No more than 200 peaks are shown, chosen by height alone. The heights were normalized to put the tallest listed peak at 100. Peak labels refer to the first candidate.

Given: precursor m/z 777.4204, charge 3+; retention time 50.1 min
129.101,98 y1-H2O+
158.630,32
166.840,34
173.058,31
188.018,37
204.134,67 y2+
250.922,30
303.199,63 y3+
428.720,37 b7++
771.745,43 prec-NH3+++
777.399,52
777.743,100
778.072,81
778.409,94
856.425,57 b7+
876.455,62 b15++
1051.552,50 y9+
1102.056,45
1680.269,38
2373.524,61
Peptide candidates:
  KFQDTVHPLNVTLEELYVGK - highly likely
Mods: none | Theoretical neutral mass: 2329.2318 Da | Precursor error: +3.2 ppm | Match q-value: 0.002 | Protein's organism: Caenorhabditis elegans | Neutral mass: 2329.239 Da

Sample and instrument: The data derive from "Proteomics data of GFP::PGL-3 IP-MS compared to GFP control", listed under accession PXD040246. Sample organism: Caenorhabditis elegans. The sample: material: embryos; treatment: heat stress (26 °C); extract: GFP-Trap immunoprecipitation. Digestion protease: trypsin. How were the spectra acquired? On Orbitrap Exploris 480, using HCD.